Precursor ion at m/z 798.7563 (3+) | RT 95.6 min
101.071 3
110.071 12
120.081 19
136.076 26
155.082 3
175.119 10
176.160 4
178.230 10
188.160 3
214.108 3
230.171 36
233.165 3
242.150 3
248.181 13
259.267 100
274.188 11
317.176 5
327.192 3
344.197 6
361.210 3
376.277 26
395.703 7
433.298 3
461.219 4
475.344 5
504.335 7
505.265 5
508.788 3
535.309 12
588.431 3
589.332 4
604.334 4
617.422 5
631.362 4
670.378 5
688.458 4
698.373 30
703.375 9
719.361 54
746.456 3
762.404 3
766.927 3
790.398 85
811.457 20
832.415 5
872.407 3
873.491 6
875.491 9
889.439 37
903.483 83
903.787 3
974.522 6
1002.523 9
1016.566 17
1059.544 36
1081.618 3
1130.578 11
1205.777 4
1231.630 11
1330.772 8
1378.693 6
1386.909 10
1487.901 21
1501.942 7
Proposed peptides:
- (+229.16)-MSGVDAIIFTAGIGENSVEVR, probability 0.99
Elemental formula: C101[13C]4H173N26[15N]O34S; Precursor error: +0.3 ppm; Intensity explained: 54%; Backbone bonds with an ion: 17 of 20; Species: Bacillus subtilis; Precursor neutral mass: 2393.247 Da; Order taken from the database: S2-G3, S17-E19
What each peak is: 175.119 is y1, 274.188 is y2, 589.332 is y5, 703.375 is y6, 832.415 is y7, 889.439 is y8, 1002.523 is y9, 1059.544 is y10, 1130.578 is y11, 1231.630 is y12, 1378.693 is y13, 361.210 is b1, 505.265 is b3, 604.334 is b4, 719.361 is b5, 790.398 is b6, 903.483 is b7, 1016.566 is b8, 872.407 is y8-NH3, 762.404 is a6, 875.491 is a7, 242.150 is internal AGI, 120.081 is imm. F, 230.171 is cleaved tag

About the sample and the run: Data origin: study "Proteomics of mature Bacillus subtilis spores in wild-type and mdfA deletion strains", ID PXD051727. Source species: Bacillus subtilis PY79. The sample: strain: PY79; material: mature spores; extract: high pH reversed-phase peptide fraction; fraction: 5. The protein sample was treated with trypsin for digestion. Data acquired on Orbitrap Fusion.